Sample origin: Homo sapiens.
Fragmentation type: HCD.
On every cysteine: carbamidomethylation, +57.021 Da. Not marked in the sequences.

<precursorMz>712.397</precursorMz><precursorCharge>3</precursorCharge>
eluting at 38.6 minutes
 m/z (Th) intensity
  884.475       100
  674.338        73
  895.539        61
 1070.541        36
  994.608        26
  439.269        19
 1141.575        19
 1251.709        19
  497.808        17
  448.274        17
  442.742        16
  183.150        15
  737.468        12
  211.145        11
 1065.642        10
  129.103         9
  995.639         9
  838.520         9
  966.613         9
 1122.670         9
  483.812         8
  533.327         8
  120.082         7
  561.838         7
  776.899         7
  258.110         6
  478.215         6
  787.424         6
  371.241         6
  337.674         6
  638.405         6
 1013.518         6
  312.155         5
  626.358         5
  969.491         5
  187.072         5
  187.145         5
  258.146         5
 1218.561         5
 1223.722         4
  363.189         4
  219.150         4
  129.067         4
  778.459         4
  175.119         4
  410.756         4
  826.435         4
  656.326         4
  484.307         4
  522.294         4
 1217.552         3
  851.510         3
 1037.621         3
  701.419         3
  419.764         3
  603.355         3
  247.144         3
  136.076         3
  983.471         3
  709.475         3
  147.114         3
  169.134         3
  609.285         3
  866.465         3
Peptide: TIRPLGVTGVAGEPLPVDSEK
Assignment confidence: 0.99
PTMs: none; Matched intensity: 87%; Bond coverage: 14 of 20; Protein: DNA polymerase beta (POLB, P06746); Protein positions: 297-317; Species: Homo sapiens; Residues whose order the peaks leave open: T1-R3, P4-G6, P16-V17, S19-E20
Peaks accounted for: 147.114 [y1] | 363.189 [y3] | 478.215 [y4] | 674.338 [y6] | 337.674 [y6^2] | 787.424 [y7] | 884.475 [y8] | 442.742 [y8^2] | 1013.518 [y9] | 1070.541 [y10] | 1141.575 [y11] | 371.241 [b3] | 638.405 [b6] | 737.468 [b7] | 838.520 [b8] | 419.764 [b8^2] | 895.539 [b9] | 448.274 [b9^2] | 994.608 [b10] | 497.808 [b10^2] | 1065.642 [b11] | 533.327 [b11^2] | 1122.670 [b12] | 561.838 [b12^2] | 1251.709 [b13] | 626.358 [b13^2] | 129.103 [y1-H2O] | 258.146 [y2-H2O] | 656.326 [y6-H2O] | 866.465 [y8-H2O] | 410.756 [b8-H2O^2] | 439.269 [b9-H2O^2] | 187.145 [a2] | 709.475 [a7] | 966.613 [a10] | 1223.722 [a13] | 129.067 [AG internal] | 183.150 [PL-CO internal] | 187.072 [GE internal] | 211.145 [PL internal] | 258.110 [AGE internal] | 312.155 [PVD internal] | 522.294 [PLPVD internal]